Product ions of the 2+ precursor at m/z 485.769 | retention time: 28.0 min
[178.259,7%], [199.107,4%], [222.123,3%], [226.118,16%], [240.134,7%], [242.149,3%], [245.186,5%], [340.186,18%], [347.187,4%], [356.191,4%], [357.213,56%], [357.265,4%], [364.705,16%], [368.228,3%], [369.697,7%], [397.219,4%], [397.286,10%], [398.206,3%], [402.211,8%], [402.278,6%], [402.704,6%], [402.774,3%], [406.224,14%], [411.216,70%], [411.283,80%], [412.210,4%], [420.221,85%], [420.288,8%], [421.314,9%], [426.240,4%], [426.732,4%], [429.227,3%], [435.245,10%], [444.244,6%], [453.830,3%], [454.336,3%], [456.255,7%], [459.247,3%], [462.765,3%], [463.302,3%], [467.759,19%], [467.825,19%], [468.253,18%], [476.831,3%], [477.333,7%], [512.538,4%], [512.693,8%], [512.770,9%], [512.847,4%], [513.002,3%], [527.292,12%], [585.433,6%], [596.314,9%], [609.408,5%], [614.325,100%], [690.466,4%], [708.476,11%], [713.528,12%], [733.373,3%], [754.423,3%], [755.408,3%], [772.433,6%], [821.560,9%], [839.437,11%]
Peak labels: 357.213 is y3 +PQL, 444.244 is y4 +S, 772.433 is y7 +TRA, 435.245 is y8^2+ +P, 199.107 is b2 +TP, 456.255 is b4 +TR, 527.292 is b5 +A, 614.325 is b6 +S, 356.191 is b7^2+ +P, 839.437 is b8 +Q, 420.221 is b8^2+, 242.149 is y2-H2O, 340.186 is y3-NH3, 754.423 is y7-H2O, 755.408 is y7-NH3, 426.732 is y8-NH3^2+, 596.314 is b6-H2O, 347.187 is b7-H2O^2+, 411.216 is b8-H2O^2+, 226.118 is int(PQ)
Proposed sequence: TPTRASPQL, very high, 99%
Mods: none
Elemental formula: C41H71N13O14
Intensity explained: 53%
Bonds covered: 7 of 8
Source protein: Collagen alpha-3(VI) chain (COL6A3, P12111)
Residues: 2518-2526
Taxon: Homo sapiens
Order not fixed by the main ion series: T3-R4

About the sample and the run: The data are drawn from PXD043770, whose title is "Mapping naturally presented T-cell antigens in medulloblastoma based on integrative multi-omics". Sample species: Homo sapiens. Tissue lysed in CHAPS buffer; HLA-I (W6/32) and HLA-II (Tü39/L243) immunoaffinity purification, TFA elution, ultrafiltration; some ZipTip C18 desalted, others direct injection; label-free DDA on Orbitrap Fusion Lumos. Sample details: material: brain tumor tissue; clinical group: medulloblastoma; extract: HLA class I immunoprecipitation (W6/32). Prep note: protease digestion skipped. MS2 spectra: CID, acquired on Orbitrap Fusion Lumos.